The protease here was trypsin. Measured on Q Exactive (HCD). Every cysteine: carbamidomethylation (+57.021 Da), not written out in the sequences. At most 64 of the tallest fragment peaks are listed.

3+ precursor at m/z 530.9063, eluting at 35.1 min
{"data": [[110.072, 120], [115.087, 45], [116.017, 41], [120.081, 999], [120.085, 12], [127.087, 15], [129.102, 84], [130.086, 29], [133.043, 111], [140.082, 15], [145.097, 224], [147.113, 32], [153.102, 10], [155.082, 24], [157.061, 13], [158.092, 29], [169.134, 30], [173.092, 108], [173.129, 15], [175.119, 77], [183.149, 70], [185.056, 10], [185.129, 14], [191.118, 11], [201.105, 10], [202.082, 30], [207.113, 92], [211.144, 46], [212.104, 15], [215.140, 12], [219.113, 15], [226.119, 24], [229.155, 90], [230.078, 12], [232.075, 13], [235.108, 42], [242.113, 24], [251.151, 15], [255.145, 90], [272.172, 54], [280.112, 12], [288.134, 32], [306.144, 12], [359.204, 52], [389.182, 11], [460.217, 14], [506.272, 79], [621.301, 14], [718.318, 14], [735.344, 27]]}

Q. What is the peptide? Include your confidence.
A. {"TASFACFANDFSPR": "99%"}

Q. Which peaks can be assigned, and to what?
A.
mz,ion
120.081,immonium F
145.097,a2
133.043,immonium C(cam)
173.092,b2
207.113,internal-SF-28
255.145,y2-17
506.272,y4
175.119,y1
272.172,y2
359.204,y3
235.108,internal-SF
288.134,internal-ASF-18
202.082,internal-ND-28
158.092,y1-17
735.344,y6
155.082,b2-18
242.113,b3-18
219.113,internal-FA
460.217,b5-18
621.301,y5
718.318,y6-17
232.075,internal-AC
306.144,internal-ASF
230.078,internal-ND
191.118,internal-FA-28
389.182,b4-18

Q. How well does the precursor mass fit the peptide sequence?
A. Calculated m/z: 530.9050; error: +2.4 ppm.